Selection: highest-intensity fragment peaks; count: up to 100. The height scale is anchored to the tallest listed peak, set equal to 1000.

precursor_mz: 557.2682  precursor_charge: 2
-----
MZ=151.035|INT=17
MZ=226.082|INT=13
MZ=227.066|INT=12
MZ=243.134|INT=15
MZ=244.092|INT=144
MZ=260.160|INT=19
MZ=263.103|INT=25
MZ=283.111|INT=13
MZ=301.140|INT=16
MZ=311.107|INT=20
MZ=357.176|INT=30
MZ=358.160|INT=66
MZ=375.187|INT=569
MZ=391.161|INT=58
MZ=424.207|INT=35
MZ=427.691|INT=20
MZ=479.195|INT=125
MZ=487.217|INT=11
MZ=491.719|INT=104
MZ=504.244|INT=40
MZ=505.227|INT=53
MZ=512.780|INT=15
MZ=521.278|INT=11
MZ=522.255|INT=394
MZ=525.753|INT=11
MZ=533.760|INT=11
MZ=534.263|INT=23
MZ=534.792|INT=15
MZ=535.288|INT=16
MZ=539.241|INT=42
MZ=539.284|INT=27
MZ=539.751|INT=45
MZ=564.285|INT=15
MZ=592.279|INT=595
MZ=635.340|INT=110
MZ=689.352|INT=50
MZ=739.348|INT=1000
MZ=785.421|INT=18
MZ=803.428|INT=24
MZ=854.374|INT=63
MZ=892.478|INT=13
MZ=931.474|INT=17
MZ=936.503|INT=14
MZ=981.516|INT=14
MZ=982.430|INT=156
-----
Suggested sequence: M[Oxidation]YPAIFDQL
Estimated confidence: very strong
Modifications: oxidation on M1
Formula: C52H76N10O15S
Calculated mass: 1112.5212 Da
Matched intensity: 88%
Species: Homo sapiens
Order not fixed by the main ion series: M1-Y2, P3-A4
Annotation: 260.160 -> y2; 375.187 -> y3; 522.255 -> y4; 635.340 -> y5; 803.428 -> y7; 311.107 -> b2; 479.195 -> b4; 592.279 -> b5; 739.348 -> b6; 854.374 -> b7; 982.430 -> b8; 243.134 -> y2-NH3; 357.176 -> y3-H2O; 358.160 -> y3-NH3; 504.244 -> y4-H2O; 505.227 -> y4-NH3; 689.352 -> y6-NH3; 785.421 -> y7-H2O; 283.111 -> a2; 564.285 -> a5; 244.092 -> internal DQ; 263.103 -> internal FD; 391.161 -> internal FDQ

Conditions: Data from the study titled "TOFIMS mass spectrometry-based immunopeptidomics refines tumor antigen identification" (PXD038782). Species: Homo sapiens. The study implements ion mobility timsTOF mass spectrometry for immunopeptidomics of HLA-presented peptides and compares it with orbitrap-based immunopeptidomics on benign and malignant primary samples of solid tissue and hematological origin. Benign tissue immunopeptidomes were used to build reference databases and to identify tumor antigens. Sample details: extract: HLA ligand immunoaffinity purification; method: Orbitrap Fusion Lumos DDA. The workflow contained no protease digestion step. Which fragmentation method? CID.